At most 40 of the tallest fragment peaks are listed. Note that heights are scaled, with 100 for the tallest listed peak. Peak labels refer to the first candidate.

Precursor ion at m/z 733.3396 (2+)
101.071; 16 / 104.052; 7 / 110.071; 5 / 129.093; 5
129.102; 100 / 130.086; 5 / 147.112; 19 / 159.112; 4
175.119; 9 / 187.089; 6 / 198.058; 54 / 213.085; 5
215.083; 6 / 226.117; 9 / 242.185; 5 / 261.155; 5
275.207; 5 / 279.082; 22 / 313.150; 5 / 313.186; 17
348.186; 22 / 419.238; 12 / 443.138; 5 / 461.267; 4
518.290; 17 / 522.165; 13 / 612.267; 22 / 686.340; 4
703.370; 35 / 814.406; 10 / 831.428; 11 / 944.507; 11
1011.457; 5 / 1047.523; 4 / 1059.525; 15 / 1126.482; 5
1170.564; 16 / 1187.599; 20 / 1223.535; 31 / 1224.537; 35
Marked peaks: 101.07 (Q immonium) | 104.05 (M immonium) | 129.10 (y1-H2O+) | 130.09 (y1-NH3+) | 147.11 (y1+) | 215.08 (b2-CH4SO+) | 261.16 (y2+) | 279.08 (b2+) | 348.19 (y3+) | 461.27 (y4+) | 518.29 (y5+) | 522.17 (b4+) | 686.34 (y7-NH3+) | 703.37 (y7+) | 814.41 (y8-NH3+) | 831.43 (y8+) | 944.51 (y9+) | 1170.56 (y11-NH3+) | 1187.60 (y11+)
Suggested sequence: MM(ox)QDLQGQGLSNK, 55%; or M(ox)MQDLQGQGLSNK, 40%

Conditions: Species: Mytilus edulis. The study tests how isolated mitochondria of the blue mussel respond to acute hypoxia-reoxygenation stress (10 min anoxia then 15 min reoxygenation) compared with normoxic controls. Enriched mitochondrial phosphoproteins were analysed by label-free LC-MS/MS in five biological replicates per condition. The sample: material: digestive gland mitochondria; extract: phosphoprotein enrichment; treatment: hypoxia-reoxygenation (10 min anoxia, 15 min reoxygenation). The peptides result from digestion with trypsin. Data were collected on Q Exactive.